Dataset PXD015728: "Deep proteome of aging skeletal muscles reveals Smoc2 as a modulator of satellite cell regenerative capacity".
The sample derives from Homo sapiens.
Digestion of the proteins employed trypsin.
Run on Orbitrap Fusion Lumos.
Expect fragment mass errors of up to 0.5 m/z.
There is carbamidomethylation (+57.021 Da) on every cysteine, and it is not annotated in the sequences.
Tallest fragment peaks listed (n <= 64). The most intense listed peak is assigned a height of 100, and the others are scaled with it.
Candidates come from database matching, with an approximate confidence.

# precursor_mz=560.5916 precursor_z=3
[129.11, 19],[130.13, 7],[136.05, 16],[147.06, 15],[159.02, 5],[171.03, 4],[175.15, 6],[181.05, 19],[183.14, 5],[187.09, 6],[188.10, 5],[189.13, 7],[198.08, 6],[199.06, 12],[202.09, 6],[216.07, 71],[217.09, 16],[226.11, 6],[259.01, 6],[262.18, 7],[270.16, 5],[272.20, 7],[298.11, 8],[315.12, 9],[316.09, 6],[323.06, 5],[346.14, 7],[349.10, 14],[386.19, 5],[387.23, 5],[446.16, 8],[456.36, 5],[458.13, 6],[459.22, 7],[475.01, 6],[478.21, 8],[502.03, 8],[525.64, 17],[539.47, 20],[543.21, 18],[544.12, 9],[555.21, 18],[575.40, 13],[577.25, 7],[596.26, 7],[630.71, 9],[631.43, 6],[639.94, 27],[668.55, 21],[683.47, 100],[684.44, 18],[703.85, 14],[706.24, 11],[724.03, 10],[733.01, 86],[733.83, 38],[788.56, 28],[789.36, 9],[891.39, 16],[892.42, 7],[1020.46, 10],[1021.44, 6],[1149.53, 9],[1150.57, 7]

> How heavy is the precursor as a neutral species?
1678.753 Da, found by subtracting 1.00728 from the m/z and multiplying the difference by 3.

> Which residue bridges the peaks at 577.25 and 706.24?
Gap: 128.99 | Match: glutamate (E) | Residue mass: 129.04

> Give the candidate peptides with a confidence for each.
1) SQVSEEEGKEVESDK | confident, 99%

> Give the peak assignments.
| m/z | ion |
|---|---|
| 147.06 | y1 |
| 262.18 | y2 |
| 349.10 | y3 |
| 175.15 | y3(2+) |
| 478.21 | y4 |
| 577.25 | y5 |
| 706.24 | y6 |
| 891.39 | y8 |
| 446.16 | y8(2+) |
| 1020.46 | y9 |
| 1149.53 | y10 |
| 575.40 | y10(2+) |
| 639.94 | y11(2+) |
| 683.47 | y12(2+) |
| 733.01 | y13(2+) |
| 216.07 | b2 |
| 315.12 | b3 |
| 129.11 | y1-18 |
| 630.71 | y11-18(2+) |
| 724.03 | y13-18(2+) |
| 198.08 | b2-18 |
| 199.06 | b2-17 |
| 386.19 | b7-18(2+) |
| 543.21 | b10-18(2+) |
| 298.11 | b3-17 or y8(3+) |
| 892.42 | y8 13C |
| 1021.44 | y9 13C |
| 1150.57 | y10 13C |